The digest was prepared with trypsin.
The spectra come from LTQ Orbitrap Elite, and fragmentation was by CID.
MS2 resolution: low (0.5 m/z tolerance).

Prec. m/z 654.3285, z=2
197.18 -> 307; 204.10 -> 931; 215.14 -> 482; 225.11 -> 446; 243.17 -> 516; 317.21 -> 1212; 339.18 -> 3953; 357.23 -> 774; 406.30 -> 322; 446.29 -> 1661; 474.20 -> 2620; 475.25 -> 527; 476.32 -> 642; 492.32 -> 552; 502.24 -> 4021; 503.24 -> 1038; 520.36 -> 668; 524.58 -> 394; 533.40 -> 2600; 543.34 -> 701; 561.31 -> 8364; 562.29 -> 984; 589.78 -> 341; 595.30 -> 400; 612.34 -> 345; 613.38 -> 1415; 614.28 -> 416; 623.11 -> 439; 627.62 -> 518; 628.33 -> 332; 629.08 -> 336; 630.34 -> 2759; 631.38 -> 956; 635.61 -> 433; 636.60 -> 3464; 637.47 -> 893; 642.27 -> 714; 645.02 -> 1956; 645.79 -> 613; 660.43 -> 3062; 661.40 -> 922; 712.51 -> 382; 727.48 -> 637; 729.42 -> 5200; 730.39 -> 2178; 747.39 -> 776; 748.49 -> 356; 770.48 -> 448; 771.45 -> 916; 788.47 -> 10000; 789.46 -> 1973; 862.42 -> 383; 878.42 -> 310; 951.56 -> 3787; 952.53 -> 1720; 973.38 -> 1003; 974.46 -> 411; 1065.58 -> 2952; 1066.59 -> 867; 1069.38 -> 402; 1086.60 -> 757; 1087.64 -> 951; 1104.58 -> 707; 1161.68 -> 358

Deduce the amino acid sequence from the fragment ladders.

Precursor: m/z 654.3285; charge: 2+; neutral mass: 1306.642 Da.

y-ion ladder, read starting at the C-terminus, from H2O plus a proton (19.018):
y2 204.10: +185.08 = perhaps A + N, or G + K/Q (order unknown)
y3 317.21: +113.11 = L/I
y4 446.29: +129.08 = E
y5 561.31: +115.02 = D
y6 660.43: +99.12 = V
y7 788.47: +128.04 = K/Q
y8 951.56: +163.09 = Y
y9 1065.58: +114.02 = N
The gap from the last y ion to the whole peptide (MH+) is 242.07, which corresponds to perhaps E + L/I, or K/Q + N (order unknown)

For the b series, read from the N-terminus and start from a proton (1.007):
b2 243.17: +242.16 = perhaps E + L/I, or K/Q + N (order unknown)
b3 357.23: +114.06 = N
b4 520.36: +163.13 = Y
b6 747.39: +227.03 = perhaps A + R, or K/Q + V, or L/I + N (order unknown)
b7 862.42: +115.03 = D
b9 1104.58: +242.16 = perhaps E + L/I, or K/Q + N (order unknown)
Last b -> MH+ - H2O (whole peptide): 185.06 = perhaps A + N, or G + K/Q (order unknown)

So far the sequence reads {242.16}NY(K/Q)VDEL{185.08}, with masses in place of the unread parts. L = Leu or Ile.

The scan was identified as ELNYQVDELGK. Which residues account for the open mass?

242.16: EL, 242.127 by calculation
185.08: GK, 185.116 by calculation
Whole peptide: calculated 1306.640 Da, measured 1306.642.

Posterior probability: 0.99
Labelled peaks: 204.10: y2 +GK, 317.21: y3 +L, 446.29: y4 +E, 561.31: y5 +D, 660.43: y6 +V, 788.47: y7 +Q, 951.56: y8 +Y, 476.32: y8++, 1065.58: y9 +N, 533.40: y9++, 243.17: b2 +EL, 357.23: b3 +N, 520.36: b4 +Y, 747.39: b6 +QV, 862.42: b7 +D, 1104.58: b9 +EL, 543.34: y5-H2O, 770.48: y7-H2O, 771.45: y7-NH3, 225.11: b2-H2O, 339.18: b3-H2O, 502.24: b4-H2O, 630.34: b5-H2O, 729.42: b6-H2O, 973.38: b8-H2O, 1086.60: b9-H2O, 215.14: a2, 492.32: a4, 562.29: y5 13C, 631.38: b5-H2O 13C, 661.40: y6 13C, 748.49: b6 13C, 789.46: y7 13C, 952.53: y8 13C, 1066.59: y9 13C